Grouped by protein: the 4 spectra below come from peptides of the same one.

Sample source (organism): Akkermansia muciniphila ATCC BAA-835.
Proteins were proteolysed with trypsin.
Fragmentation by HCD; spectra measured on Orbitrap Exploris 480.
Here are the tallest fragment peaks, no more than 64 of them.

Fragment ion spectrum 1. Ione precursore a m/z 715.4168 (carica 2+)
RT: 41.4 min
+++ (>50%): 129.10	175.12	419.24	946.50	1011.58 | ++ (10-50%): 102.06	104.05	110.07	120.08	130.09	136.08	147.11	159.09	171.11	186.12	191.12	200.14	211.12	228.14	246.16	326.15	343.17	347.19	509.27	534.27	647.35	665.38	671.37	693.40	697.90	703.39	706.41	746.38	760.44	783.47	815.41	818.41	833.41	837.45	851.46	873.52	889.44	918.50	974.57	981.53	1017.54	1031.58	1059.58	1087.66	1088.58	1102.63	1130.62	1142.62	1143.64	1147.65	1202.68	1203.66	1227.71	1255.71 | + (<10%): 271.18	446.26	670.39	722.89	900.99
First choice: ARDITILIDMIR (firm, 99%)
Peak labels: immonium M (104.05); y(1) (175.12); b(2)-NH3 (211.12); b(2) (228.14); y(2)-NH3 (271.18); b(3)-NH3 (326.15); b(3) (343.17); y(3) (419.24); y(4) (534.27); y(5) (647.35); b(6) (670.39); y(11)-NH3++ (671.37); parent-H2O++ (706.41); y(6) (760.44); b(7) (783.47); y(7) (873.52); y(8) (974.57); b(9) (1011.58); y(9) (1087.66); b(10) (1142.62); y(10) (1202.68); a(11) (1227.71); b(11) (1255.71)
Likely interfering peptide: LAERFESLLAKADAWVAEK [z=3] - y(1) (147.11); y(3) (347.19); y(4) (446.26); b(6) (746.38); y(7) (818.41); b(7) (833.41); y(8) (889.44); b(8) (946.50); y(9) (1017.54); b(9) (1059.58); b(10) (1130.62)

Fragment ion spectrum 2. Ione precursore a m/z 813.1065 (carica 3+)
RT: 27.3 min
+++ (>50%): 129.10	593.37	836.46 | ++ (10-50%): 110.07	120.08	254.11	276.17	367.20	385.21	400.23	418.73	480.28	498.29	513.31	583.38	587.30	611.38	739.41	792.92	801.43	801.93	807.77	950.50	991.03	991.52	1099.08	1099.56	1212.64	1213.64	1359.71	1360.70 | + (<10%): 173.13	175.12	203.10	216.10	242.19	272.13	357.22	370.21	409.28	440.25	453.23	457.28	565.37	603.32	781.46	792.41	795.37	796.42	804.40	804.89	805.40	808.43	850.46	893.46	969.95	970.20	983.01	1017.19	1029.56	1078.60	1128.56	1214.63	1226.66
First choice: KLSQPVGASAGCIFKNPPEIPAGR (firm, 99%)
Peak labels: immonium F (120.08); y(1) (175.12); int. GAS (216.10); b(2) (242.19); y(7)++ (370.21); y(4) (400.23); y(8)++ (418.73); b(4)-NH3 (440.25); b(4) (457.28); y(5) (513.31); y(7) (739.41); b(8) (781.46); b(16)-H2O++ (792.41); b(16)-NH3++ (792.92); b(16)++ (801.43); y(8) (836.46); y(9) (950.50); y(20)++ (991.03); y(20)++ M+1 (991.52); y(10) (1078.60); b(12) (1099.56); b(13) (1212.64); b(13) M+1 (1213.64); b(14) (1359.71); b(14) M+1 (1360.70)

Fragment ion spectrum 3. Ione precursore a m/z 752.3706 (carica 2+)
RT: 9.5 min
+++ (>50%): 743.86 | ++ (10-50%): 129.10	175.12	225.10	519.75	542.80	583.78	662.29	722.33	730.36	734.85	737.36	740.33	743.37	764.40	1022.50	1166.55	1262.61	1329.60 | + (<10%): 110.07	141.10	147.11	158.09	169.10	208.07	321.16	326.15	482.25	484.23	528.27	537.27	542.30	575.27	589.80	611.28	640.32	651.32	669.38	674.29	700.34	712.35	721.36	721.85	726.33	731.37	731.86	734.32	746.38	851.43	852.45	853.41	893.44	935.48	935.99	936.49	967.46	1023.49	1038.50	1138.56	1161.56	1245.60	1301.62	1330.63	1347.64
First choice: SHTREELNAQYR (firm, 99%)
Peak labels: immonium H (110.07); y(1)-NH3 (158.09); y(1) (175.12); b(2) (225.10); y(2)-NH3 (321.16); b(3) (326.15); b(4) (482.25); b(8)++ (484.23); b(9)++ (519.75); y(4) (537.27); b(10)-NH3++ (575.27); b(10)++ (583.78); y(9)++ (589.80); b(5) (611.28); y(10)++ (640.32); y(5) (651.32); y(11)-NH3++ (700.34); b(6) (740.33); parent-H2O++ (743.37); parent-NH3++ (743.86); y(6) (764.40); b(7) (853.41); y(7) (893.44); b(8) (967.46); b(9) (1038.50); a(10) (1138.56); y(9)-NH3 (1161.56); b(10) (1166.55); y(10)-NH3 (1262.61); a(11) (1301.62); b(11) (1329.60)

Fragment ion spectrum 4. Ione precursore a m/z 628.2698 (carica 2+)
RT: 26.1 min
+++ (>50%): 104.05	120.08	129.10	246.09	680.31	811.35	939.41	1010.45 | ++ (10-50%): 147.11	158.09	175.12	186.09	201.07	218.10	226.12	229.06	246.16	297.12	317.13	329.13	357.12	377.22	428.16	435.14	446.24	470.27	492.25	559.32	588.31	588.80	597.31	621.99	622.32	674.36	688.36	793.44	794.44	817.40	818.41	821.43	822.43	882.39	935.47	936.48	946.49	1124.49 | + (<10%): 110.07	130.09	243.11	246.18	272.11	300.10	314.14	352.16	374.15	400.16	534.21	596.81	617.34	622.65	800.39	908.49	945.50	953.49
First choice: MNAGAMGMDMVK (firm, 99%)
Peak labels: immonium M (104.05); y(1)-H2O (129.10); y(1)-NH3 (130.09); y(1) (147.11); int. NA-CO (158.09); int. NA (186.09); a(2) (218.10); b(2)-NH3 (229.06); int. NAG (243.11); b(2) (246.09); y(2) (246.18); b(3)-NH3 (300.10); int. NAGA (314.14); b(3) (317.13); b(4)-NH3 (357.12); b(4) (374.15); y(3) (377.22); b(5)-NH3 (428.16); int. MGMD (435.14); y(4) (492.25); y(6) (680.31); y(7) (811.35); y(8) (882.39); y(9) (939.41); y(10) (1010.45); y(11) (1124.49)

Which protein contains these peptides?
Multifunctional fusion protein (murB, B2UPW2).

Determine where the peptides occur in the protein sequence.
MNAGAMGMDMVK (598-609), SHTREELNAQYR (625-636), KLSQPVGASAGCIFKNPPEIPAGR (673-696), ARDITILIDMIR (729-740).

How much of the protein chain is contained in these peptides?
60 out of 765 residues (8%).